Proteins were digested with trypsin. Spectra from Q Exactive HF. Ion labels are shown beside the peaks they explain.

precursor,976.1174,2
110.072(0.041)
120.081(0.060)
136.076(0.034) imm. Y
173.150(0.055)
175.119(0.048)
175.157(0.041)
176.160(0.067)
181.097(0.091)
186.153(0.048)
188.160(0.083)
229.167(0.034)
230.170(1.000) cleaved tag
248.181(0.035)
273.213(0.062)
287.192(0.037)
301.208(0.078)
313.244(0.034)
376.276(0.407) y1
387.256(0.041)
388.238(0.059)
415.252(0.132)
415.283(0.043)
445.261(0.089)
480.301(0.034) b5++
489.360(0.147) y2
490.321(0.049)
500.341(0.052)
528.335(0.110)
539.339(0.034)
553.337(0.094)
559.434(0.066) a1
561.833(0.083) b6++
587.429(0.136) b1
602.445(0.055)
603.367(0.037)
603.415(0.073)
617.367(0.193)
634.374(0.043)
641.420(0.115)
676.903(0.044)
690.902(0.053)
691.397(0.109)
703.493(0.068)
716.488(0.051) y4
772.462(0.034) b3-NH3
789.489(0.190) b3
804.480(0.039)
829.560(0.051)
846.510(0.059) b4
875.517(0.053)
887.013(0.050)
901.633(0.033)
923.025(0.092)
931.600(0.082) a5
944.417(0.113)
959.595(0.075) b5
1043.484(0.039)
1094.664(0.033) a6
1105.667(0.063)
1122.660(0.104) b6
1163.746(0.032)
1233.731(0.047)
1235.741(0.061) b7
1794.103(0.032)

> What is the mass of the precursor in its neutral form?
Evaluating 2 × (m/z − 1.00728) gives 1950.220 Da.

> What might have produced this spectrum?
(+229.16)-K(+229.16)SDGIYIINLK(+229.16) (99%)

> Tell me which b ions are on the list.
b1, b3, b4, b5, b6 and b7.

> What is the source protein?
Small ribosomal subunit protein uS2 (Rpsa, P14206), residues 42 to 52.